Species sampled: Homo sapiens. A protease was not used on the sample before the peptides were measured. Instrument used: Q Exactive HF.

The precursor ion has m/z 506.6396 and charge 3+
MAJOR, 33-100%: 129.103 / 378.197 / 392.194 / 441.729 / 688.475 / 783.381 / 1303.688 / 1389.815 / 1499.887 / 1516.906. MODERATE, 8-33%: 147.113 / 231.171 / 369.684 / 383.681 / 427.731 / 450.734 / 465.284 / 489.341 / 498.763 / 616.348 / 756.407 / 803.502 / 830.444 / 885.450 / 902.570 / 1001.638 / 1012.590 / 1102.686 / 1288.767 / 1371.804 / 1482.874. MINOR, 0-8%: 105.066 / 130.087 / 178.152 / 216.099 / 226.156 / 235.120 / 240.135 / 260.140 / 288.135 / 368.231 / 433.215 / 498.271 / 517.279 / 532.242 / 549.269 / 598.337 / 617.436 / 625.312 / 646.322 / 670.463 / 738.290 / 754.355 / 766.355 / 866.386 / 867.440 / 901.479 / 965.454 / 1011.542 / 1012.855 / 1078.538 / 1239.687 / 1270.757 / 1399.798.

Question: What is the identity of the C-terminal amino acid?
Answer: The residue is lysine (K).

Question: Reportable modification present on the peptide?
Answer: No, none to report.

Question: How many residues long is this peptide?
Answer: Length: 13 residues.

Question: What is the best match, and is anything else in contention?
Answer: KTWTVVDAKTLKK
Certainty: 99%

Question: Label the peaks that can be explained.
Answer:
- y1-18, 129.103
- y1-17, 130.087
- y1, 147.113
- y4, 489.341
- b4, 517.279
- b5-18, 598.337
- b5, 616.348
- y5, 617.436
- y6-18, 670.463
- y6, 688.475
- y7, 803.502
- b7, 830.444
- b8, 901.479
- y8, 902.570
- y9, 1001.638
- y10, 1102.686
- y11-18, 1270.757
- y11, 1288.767
- b12, 1371.804
- y12, 1389.815
Likely also present: KEYQPHVI, 2+, precursor 507.27. Ions: y2 231.171, y3 368.231, y4 465.284, b4 549.269, b5 646.322, y6 756.407, b6 783.381, y7 885.450